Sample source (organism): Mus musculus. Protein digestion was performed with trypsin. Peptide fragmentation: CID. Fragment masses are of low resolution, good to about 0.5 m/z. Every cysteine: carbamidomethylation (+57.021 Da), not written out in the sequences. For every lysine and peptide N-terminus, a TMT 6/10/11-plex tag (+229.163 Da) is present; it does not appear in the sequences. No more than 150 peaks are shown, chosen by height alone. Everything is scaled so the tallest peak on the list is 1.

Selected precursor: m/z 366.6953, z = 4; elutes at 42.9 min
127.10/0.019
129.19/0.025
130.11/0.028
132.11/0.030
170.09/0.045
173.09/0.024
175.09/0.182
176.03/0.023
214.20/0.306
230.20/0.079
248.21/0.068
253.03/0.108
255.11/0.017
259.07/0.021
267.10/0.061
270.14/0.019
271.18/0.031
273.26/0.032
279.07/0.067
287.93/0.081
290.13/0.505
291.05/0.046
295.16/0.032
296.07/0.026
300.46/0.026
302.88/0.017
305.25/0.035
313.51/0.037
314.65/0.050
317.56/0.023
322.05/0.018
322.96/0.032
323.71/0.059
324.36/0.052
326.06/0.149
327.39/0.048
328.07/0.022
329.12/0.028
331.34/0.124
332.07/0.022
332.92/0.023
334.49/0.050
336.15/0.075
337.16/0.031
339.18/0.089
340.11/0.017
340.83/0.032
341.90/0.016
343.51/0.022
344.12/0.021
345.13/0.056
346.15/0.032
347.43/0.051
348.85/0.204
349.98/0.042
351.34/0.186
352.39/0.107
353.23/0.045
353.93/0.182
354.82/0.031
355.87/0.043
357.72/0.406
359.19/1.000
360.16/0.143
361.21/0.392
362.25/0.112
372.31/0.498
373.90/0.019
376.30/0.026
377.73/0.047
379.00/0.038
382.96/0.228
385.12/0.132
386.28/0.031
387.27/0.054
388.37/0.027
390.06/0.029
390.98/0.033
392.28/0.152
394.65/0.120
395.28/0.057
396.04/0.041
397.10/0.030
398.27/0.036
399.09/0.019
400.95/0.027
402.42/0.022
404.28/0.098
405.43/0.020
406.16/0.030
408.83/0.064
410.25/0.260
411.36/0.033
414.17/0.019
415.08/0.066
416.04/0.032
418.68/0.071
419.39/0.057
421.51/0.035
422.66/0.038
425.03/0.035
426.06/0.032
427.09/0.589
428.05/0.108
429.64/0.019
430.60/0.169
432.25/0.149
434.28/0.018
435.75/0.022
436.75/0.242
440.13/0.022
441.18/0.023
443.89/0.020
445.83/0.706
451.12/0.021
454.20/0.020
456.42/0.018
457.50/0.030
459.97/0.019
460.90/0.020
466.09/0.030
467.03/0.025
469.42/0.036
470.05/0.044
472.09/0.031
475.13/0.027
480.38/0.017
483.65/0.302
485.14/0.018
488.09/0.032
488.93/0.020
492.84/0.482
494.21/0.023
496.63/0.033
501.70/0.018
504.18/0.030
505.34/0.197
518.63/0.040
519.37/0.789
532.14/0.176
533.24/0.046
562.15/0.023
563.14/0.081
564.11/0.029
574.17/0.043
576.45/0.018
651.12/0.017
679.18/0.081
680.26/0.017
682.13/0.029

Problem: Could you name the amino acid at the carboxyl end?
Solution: That is arginine (R).

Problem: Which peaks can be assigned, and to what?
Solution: b1 (359.19) | b6^2+ (519.37) | b5^2+ (445.83) | y3 (427.09) | y2 (290.13) | b4^2+ (372.31) | y5^2+ (361.21) | y3^2+ (214.20) | b5-H2O^2+ (436.75) | y1 (175.09) | b1 isotope (360.16) | y3 isotope (428.05) | y4^2+ (287.93)

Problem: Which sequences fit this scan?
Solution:
1. ELRDFFHDR (99%)

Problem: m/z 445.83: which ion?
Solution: mz=445.83; ion=b5^2+; description=the first 5 residues (ELRDF), charge 2+

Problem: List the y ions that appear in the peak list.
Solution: y1, y2, y3, y4 and y5.

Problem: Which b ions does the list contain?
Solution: b1, b4, b5 and b6.

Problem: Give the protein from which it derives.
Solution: Ubiquitin carboxyl-terminal hydrolase 19 (Usp19, Q3UJD6), residues 562 to 570.